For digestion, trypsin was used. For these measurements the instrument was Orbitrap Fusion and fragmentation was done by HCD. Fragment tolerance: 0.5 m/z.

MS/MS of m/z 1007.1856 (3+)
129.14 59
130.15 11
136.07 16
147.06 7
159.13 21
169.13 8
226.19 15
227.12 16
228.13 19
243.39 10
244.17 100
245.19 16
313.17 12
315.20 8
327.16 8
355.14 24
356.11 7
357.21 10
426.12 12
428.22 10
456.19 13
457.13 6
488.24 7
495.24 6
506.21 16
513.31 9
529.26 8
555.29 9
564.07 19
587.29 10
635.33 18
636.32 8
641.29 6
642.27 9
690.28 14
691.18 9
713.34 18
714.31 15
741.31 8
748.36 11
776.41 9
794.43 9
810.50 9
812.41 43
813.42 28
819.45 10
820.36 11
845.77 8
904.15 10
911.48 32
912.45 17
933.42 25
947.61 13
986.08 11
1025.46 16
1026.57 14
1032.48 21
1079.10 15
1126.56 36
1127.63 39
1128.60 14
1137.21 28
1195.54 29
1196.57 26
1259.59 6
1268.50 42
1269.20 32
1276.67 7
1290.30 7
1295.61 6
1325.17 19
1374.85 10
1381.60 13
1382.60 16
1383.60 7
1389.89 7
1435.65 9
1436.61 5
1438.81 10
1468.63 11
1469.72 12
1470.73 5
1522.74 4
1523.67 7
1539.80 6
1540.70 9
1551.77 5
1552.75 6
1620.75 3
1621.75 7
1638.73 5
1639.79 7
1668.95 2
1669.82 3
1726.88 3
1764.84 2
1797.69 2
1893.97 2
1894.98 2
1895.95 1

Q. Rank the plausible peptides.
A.
1) KEVGDLAVVNTPAGEASWYVNAIEYVKP (prob. 0.99)

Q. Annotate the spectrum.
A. 244.17 y(2); 812.41 b(8); 1127.63 b(22)-18^2+; 1126.56 b(11); 911.48 b(9); 1195.54 y(10); 813.42 b(8) isotope; 1196.57 y(10) isotope; 933.42 y(8); 159.13 immonium W; 1032.48 y(9); 564.07 b(11)^2+; 713.34 b(7); 635.33 y(5); 912.45 b(9) isotope; 1025.46 b(10); 136.07 immonium Y; 227.12 y(2)-17; 506.21 y(4); 226.19 y(2)-18; 456.19 b(9)^2+; 1381.60 y(11) or y(26)^2+; 947.61 y(17)^2+; 1469.72 y(12) isotope; 748.36 y(6); 1468.63 y(12); 820.36 b(17)^2+; 904.15 b(18)-18^2+; 357.21 b(3); 819.45 y(7); 794.43 b(8)-18; 642.27 b(6); 513.31 b(10)^2+; 776.41 b(16)^2+; 529.26 b(5); 741.31 b(15)^2+; 636.32 y(5) isotope; 488.24 y(4)-18; 1276.67 b(13)-18; 1621.75 b(17)-17; 1539.80 y(13); 1552.75 b(16) isotope; 1551.77 b(16); 1638.73 b(17); 1522.74 y(13)-17; 1620.75 b(17)-18; 1669.82 y(14) isotope; 1668.95 y(14); 1893.97 y(17); 1894.98 y(17) isotope

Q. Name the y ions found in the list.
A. y2, y4, y5, y6, y7, y8, y9, y10, y12, y13, y14 and y17.

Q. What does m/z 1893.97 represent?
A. m/z 1893.97 is y(17): the last 17 residues (PAGEASWYVNAIEYVKP), charge 1+.

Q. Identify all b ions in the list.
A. b3, b5, b6, b7, b8, b9, b10, b11, b15, b16 and b17.

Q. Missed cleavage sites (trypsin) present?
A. 1 (after K1).